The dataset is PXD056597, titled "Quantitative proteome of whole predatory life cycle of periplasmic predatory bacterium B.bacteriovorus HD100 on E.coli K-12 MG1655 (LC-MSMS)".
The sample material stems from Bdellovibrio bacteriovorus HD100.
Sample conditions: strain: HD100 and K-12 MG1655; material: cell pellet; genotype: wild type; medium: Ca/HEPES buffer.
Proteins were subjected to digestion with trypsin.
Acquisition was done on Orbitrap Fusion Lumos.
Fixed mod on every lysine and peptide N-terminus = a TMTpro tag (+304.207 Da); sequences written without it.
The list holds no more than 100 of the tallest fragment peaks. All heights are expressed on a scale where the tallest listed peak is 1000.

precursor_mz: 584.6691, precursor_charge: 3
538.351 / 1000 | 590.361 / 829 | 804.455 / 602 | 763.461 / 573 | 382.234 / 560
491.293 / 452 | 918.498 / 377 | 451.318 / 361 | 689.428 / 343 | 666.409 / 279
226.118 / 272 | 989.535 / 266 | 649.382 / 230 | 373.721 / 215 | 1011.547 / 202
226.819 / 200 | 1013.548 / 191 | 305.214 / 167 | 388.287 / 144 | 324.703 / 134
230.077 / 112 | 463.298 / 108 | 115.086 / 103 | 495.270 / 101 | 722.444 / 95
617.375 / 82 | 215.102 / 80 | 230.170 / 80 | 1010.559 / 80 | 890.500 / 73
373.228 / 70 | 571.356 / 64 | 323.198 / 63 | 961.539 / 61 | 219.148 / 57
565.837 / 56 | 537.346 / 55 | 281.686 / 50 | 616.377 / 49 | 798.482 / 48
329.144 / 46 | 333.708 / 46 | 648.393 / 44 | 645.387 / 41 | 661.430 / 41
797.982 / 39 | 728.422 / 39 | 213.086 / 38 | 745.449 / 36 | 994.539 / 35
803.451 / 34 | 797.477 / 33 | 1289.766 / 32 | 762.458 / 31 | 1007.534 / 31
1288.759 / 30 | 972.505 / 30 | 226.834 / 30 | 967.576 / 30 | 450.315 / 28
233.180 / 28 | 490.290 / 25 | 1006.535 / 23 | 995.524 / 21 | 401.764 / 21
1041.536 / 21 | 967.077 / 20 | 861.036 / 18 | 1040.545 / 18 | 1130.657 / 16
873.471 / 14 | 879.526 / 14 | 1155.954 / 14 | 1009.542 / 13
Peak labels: 215.102 -> internal VD | 226.118 -> internal PQ | 230.077 -> internal DN | 305.214 -> cleaved tag | 324.703 -> y3-H2O²⁺ | 329.144 -> internal VDN | 333.708 -> y3²⁺ | 373.228 -> y4-H2O²⁺ | 373.721 -> y4-NH3²⁺ | 382.234 -> y4²⁺ | 451.318 -> y1 | 463.298 -> a1 | 491.293 -> b1 | 538.351 -> y2 | 590.361 -> b2 | 648.393 -> y3-H2O | 649.382 -> y3-NH3 | 661.430 -> a3 | 666.409 -> y3 | 689.428 -> b3 | 745.449 -> y4-H2O | 763.461 -> y4 | 804.455 -> b4 | 890.500 -> a5 | 918.498 -> b5 | 961.539 -> a6 | 972.505 -> b6-NH3 | 989.535 -> b6
Rank 1: WVVDNAPQSK
P(correct): 0.99
Modifications: only the fixed ones
Molecular formula: C67[13C]14H128N16[15N]4O22
Calculated monoisotopic mass: 1750.9863 Da
Matched intensity: 75%
Backbone bonds with an ion: 9 of 9
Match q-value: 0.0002
Precursor neutral mass: 1750.985 Da
Residues the ladder does not order: none